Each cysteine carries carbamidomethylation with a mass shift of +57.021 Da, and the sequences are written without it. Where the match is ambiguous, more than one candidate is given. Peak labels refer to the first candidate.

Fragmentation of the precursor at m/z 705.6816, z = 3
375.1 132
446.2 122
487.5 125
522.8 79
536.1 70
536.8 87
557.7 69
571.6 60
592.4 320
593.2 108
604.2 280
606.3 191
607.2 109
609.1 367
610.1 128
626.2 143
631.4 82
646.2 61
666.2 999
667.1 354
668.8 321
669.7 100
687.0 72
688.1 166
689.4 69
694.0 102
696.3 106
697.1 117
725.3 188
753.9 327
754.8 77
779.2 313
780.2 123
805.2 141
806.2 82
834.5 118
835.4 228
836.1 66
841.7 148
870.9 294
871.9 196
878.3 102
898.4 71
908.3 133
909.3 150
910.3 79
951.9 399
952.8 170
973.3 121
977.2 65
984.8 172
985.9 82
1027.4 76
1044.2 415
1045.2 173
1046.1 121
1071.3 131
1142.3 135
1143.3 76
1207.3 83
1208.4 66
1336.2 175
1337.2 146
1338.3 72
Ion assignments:
375.1: y3
446.2: y4
609.1: y5
666.2: y6
779.2: y7
908.3: y8
1071.3: y9
536.1: y9 2+
1142.3: y10
571.6: y10 2+
878.3: y16 2+
951.9: y17 2+
805.2: b7
973.3: b9
1044.2: b10
522.8: b10 2+
1207.3: b11
604.2: b11 2+
668.8: b12 2+
725.3: b13 2+
753.9: b14 2+
835.4: b15 2+
870.9: b16 2+
984.8: b18 2+
1027.4: b10-NH3
610.1: y5 iso1
667.1: y6 iso1
780.2: y7 iso1
806.2: b7 iso1
1045.2: b10 iso1
1143.3: y10 iso1
1208.4: b11 iso1
Leading candidate: VIFSEDNPAAYELGYADIK
Match confidence: 99%
Mods: none
Formula: C97H143N21O32
Calculated monoisotopic mass: 2114.0208 Da
Matched intensity: 64%
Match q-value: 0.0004
Order not shown by the fragments: V1-I2, S4-N7, P8-A9, D17-I18

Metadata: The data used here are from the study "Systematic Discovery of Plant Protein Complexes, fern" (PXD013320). Sample from Ceratopteris richardii. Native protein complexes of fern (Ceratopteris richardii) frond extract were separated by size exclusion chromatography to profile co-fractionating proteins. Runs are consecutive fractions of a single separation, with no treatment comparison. Sample conditions: run type: fraction series; material: frond extract; extract: native extract, size exclusion chromatography. Digestion protease: trypsin. Data were collected on Orbitrap Fusion. Fragment m/z values are accurate only to about 0.5.